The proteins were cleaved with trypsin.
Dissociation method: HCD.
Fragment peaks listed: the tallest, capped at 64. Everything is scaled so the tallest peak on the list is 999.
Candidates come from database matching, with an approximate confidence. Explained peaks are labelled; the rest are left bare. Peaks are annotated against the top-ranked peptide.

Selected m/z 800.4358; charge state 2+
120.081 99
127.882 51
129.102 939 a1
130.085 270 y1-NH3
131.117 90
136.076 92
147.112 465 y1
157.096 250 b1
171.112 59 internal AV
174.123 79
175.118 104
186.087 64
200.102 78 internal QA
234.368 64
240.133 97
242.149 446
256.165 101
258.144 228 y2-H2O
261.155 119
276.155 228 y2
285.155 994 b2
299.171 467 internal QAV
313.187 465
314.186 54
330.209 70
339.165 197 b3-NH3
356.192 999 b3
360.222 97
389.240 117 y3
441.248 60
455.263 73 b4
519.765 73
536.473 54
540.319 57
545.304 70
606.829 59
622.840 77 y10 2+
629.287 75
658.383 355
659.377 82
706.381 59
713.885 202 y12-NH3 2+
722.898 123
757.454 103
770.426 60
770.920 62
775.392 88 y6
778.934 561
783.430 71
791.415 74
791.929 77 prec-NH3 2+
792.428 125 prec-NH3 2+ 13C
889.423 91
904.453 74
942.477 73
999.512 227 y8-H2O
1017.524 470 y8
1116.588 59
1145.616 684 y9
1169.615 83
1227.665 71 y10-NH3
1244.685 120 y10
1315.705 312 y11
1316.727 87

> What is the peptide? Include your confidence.
(carb)-LQAVKLERDDLEK
Confidence in the match: 99%